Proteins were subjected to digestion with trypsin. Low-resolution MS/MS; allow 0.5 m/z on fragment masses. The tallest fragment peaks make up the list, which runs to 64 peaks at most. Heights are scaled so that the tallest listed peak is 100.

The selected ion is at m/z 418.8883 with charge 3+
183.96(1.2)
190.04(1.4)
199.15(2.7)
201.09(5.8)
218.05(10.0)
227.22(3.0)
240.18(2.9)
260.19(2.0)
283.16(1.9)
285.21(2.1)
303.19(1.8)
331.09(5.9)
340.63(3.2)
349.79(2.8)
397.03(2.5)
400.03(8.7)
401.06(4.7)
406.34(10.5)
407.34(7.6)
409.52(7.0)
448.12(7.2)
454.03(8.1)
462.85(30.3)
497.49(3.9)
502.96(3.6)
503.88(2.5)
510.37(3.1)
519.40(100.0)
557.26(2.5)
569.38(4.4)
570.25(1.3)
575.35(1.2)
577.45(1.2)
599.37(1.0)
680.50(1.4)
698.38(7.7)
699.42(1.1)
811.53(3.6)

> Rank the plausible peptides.
GC(cam)LLIEGDHLK, 99%

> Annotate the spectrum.
- 199.15: y3++
- 218.05: b2
- 285.21: y5++
- 331.09: b3
- 349.79: y6++
- 400.03: y10+++
- 406.34: y7++
- 454.03: y8-H2O++
- 462.85: y8++
- 519.40: y9++
- 557.26: b5
- 569.38: y5
- 570.25: y5 isotope
- 698.38: y6
- 699.42: y6 isotope
- 811.53: y7